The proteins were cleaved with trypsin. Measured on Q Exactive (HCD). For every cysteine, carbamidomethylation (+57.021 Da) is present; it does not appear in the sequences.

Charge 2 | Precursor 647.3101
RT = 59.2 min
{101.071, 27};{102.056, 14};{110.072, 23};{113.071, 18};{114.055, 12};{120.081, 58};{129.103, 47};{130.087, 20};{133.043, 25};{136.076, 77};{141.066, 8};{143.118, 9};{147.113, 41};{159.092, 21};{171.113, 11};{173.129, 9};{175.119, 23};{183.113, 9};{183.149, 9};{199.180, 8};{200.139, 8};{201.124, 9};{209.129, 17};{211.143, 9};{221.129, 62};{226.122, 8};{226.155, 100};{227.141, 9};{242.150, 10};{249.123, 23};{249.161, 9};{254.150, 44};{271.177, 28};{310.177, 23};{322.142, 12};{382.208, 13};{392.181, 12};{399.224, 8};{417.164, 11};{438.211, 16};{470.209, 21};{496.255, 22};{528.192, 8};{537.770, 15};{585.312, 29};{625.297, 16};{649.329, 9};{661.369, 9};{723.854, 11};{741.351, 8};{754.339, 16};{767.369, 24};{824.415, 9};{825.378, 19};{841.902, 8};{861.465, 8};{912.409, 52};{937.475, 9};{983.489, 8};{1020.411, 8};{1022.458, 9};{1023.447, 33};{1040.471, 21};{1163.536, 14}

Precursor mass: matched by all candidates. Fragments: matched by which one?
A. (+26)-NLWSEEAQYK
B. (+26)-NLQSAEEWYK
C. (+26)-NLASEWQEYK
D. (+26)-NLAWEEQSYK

Which one? B, (+26)-NLQSAEEWYK. Counting the matched b and y ions gives 6 for A, 11 for B, 5 for C and 6 for D.

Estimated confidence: 90%
Fragment ions: imm Q = 101.071, imm E = 102.056, a1 = 113.071, y1-H2O = 129.103, y1-NH3 = 130.087, imm Y = 136.076, b1 = 141.066, y1 = 147.113, imm W = 159.092, a2 = 226.155, int. LQ = 242.150, b2 = 254.150, y2 = 310.177, b3 = 382.208, int. SAEE = 417.164, y3 = 496.255, y4 = 625.297, y5 = 754.339, y6 = 825.378, y7 = 912.409, y8-H2O = 1022.458, y8-NH3 = 1023.447, y8 = 1040.471